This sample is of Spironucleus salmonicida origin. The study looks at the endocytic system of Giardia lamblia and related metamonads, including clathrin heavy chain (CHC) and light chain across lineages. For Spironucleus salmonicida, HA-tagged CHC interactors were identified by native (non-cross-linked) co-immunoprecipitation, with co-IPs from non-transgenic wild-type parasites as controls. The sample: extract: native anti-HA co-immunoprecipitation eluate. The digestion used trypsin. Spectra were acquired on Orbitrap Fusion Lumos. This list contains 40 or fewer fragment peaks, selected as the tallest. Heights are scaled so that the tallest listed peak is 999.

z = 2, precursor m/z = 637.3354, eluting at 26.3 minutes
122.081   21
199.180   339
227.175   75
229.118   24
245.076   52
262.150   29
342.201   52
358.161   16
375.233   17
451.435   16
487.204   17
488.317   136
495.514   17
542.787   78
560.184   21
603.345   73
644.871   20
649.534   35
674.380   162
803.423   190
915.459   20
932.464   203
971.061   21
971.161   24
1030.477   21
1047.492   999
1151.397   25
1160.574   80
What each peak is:
199.180,a2
227.175,b2
229.118,ID internal
245.076,DE internal
262.150,y2
342.201,b3
358.161,IDE internal
375.233,y3
487.204,IDEE internal
488.317,y4
603.345,y5
674.380,y6
803.423,y7
932.464,y8
1047.492,y9
1160.574,y10
Best match: LIDEEADLLSR - confident, 99%
PTMs: none; Formula: C54H92N14O21; Calculated monoisotopic mass: 1272.6561 Da; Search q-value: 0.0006; From protein: IQ motif and ubiquitin-like domain-containing protein (SS50377_12701, V6LU34); Residues: 352-362; Organism: Spironucleus salmonicida